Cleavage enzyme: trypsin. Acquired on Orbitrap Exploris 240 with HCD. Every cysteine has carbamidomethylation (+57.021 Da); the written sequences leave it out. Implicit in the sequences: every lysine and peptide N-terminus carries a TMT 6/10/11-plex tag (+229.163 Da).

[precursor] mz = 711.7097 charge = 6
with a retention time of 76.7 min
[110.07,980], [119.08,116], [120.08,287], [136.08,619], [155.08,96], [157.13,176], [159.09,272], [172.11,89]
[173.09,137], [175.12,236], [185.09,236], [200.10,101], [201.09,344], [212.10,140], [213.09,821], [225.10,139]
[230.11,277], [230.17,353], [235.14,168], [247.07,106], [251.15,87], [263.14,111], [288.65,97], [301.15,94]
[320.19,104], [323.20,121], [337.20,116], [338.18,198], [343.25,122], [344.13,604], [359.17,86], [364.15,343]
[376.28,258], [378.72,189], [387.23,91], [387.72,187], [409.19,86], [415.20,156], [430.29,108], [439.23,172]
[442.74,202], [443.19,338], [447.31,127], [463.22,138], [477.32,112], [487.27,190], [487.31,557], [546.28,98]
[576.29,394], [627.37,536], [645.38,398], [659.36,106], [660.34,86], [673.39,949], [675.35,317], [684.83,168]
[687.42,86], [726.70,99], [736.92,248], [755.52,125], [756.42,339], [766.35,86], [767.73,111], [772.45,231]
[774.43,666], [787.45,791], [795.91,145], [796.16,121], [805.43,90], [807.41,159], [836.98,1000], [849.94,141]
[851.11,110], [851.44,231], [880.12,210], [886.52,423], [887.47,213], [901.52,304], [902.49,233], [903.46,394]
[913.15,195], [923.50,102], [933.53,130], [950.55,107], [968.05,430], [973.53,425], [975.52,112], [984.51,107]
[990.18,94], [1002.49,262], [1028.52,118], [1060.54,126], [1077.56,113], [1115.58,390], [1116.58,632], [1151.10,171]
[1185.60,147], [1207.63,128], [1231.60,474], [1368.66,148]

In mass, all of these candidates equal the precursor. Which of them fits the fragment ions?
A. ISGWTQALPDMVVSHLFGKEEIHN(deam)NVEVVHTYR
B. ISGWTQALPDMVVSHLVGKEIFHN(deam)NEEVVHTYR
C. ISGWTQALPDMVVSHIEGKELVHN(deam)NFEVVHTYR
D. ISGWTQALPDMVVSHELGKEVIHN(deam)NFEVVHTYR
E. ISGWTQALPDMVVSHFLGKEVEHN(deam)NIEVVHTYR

ISGWTQALPDMVVSHLFGKEEIHN(deam)NVEVVHTYR, candidate A. Count the b and y ions that match: 28 for A, 23 for B, 23 for C, 21 for D and 22 for E.

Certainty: highly likely, 95%
Peak identities:
110.07	imm(H)
120.08	imm(F)
136.08	imm(Y)
159.09	imm(W)
172.11	internal QA-CO
175.12	y1
185.09	internal PD-CO
200.10	internal QA
212.10	internal TQ-H2O
213.09	internal PD
225.10	internal SH
230.11	internal TQ
230.17	whole tag
247.07	internal DM
251.15	internal HL
288.65	y4++
301.15	internal TQA
338.18	y2
343.25	b1
344.13	internal PDM
387.72	y6++
430.29	b2
439.23	y3
443.19	internal PDMV
487.31	b3
576.29	y4
673.39	b4
675.35	y5
684.83	y11++
756.42	b5-H2O
767.73	y17+++
774.43	b5
805.43	y18+++
851.11	y19+++
851.44	y19+++ iso1
880.12	y20+++
902.49	b6
903.46	y7
913.15	y21+++
973.53	b7
1060.54	y25+++
1077.56	y16++
1116.58	y9
1151.10	y17++
1207.63	y18++
1231.60	y10
1368.66	y11